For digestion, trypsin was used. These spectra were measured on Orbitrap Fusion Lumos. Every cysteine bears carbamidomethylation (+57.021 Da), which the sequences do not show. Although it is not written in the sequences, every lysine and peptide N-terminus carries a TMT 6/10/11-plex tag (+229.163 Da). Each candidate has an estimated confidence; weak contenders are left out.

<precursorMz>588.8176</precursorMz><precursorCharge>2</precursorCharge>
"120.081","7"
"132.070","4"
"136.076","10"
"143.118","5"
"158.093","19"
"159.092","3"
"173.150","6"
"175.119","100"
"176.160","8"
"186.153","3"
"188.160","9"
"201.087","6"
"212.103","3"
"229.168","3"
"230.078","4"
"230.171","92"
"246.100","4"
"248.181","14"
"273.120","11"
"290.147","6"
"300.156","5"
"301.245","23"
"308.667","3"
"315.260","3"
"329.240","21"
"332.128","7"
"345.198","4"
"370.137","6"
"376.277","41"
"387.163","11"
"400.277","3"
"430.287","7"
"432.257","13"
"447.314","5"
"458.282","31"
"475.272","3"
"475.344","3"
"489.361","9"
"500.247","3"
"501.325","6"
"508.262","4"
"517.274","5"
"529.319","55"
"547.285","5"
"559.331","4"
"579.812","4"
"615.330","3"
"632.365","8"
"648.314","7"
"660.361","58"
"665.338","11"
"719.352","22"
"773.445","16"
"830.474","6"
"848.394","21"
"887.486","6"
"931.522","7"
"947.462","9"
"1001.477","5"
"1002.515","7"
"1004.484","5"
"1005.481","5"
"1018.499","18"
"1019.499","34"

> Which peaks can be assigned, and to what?
175.12 = y1 +R, 290.15 = y2 +D, 517.27 = y4 +LN, 648.31 = y5 +M, 719.35 = y6 +A, 848.39 = y7 +E, 329.24 = b1 +V, 458.28 = b2 +E, 529.32 = b3 +A, 660.36 = b4 +M, 773.45 = b5 +L, 887.49 = b6 +N, 1002.52 = b7 +D, 158.09 = y1-NH3, 273.12 = y2-NH3, 387.16 = y3-NH3, 500.25 = y4-NH3, 301.25 = a1, 430.29 = a2, 501.33 = a3, 632.37 = a4, 579.81 = p-H2O 2+, 201.09 = internal EA, 230.08 = internal ND, 332.13 = internal EAM, 230.17 = tag ion

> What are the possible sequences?
VEAMLNDR (confidence 0.99)

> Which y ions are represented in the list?
y1, y2, y4, y5, y6 and y7.